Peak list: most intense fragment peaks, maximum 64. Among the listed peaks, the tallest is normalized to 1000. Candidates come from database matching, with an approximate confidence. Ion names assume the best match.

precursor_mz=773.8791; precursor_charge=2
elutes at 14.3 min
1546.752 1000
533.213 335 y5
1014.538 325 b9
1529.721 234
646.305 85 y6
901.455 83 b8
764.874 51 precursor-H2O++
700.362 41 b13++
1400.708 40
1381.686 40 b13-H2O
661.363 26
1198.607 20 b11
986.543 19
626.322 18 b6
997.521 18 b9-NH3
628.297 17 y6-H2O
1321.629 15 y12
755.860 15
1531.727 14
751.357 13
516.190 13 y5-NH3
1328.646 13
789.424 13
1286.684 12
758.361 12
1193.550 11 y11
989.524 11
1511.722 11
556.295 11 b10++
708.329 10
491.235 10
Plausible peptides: {"(+26.02)-AQQKGSFQLPSSNE": 0.80, "something else": 0.20}

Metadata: Sample: Caenorhabditis elegans. Digestion: Glu-C.